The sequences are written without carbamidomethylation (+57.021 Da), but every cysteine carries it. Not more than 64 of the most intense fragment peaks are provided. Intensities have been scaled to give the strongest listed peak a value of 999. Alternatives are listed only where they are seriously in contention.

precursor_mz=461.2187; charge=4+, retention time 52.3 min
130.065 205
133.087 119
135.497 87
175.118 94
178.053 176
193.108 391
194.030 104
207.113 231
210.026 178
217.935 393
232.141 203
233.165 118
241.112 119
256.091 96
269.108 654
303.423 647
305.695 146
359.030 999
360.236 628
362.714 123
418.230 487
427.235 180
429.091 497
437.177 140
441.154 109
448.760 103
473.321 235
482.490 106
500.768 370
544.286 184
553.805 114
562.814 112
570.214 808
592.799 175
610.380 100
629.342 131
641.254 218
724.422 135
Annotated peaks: y1 (175.118), y2 (232.141), y3 (360.236), y4 (473.321), y5 (610.380), y5^2 (305.695), y6 (724.422), y6^2 (362.714), y7^2 (427.235), y8^2 (500.768), y9^2 (544.286), b2 (269.108), b4 (570.214), b5 (641.254), y7-H2O^2 (418.230), y10-NH3^2 (592.799), b3-H2O (437.177), a2 (241.112)
Call: HMWDANSFENHIKGR (almost certain, 99%)
PTMs: none | Elemental formula: C80H116N26O23S | Precursor mass error: +1.6 ppm | Matched intensity: 50% | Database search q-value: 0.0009 | Organism: Drosophila virilis | Neutral mass: 1840.846 Da | Residues the ladder does not order: H1-M2, W3-D4

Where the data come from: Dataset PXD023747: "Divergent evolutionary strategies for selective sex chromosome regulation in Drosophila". In terms of species, the sample is from Drosophila virilis. Conditions of this sample: treatment: FLAG-only control pull-down; extract: anti-FLAG affinity purification, on-bead tryptic digest. The digest was prepared with trypsin. Fragmentation: HCD; instrument: Q Exactive HF.